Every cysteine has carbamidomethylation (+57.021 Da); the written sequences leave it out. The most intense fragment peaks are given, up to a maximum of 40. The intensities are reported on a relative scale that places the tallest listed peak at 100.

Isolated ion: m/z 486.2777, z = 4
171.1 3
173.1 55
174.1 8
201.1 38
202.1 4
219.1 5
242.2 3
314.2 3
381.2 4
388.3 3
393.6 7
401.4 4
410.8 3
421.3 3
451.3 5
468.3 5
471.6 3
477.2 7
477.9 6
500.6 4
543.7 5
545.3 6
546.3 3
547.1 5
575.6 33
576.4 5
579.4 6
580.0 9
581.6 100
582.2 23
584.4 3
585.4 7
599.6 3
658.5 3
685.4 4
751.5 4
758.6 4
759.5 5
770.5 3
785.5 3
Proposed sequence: SIIKDLDGQADKLGDLLK
Posterior probability: 0.99
Mods: none
Chemical formula: C85H148N22O29
Calculated monoisotopic mass: 1941.0783 Da
Precursor mass error: +1.8 ppm
Organism: Cutibacterium granulosum
Measured neutral mass: 1941.082 Da
Order not fixed by the main ion series: S1-I2, K4-K12, G14-K18
Annotated peaks: 545.3 y5, 658.5 y6, 581.6 y16³⁺, 201.1 b2, 314.2 b3, 242.2 y2-H2O, 173.1 a2, 546.3 y5 13C

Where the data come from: The sample derives from Cutibacterium granulosum DSM 20700. Cleavage enzyme: trypsin. Fragmentation by CID; spectra measured on Orbitrap Fusion Lumos. Fragment m/z values are accurate only to about 0.5.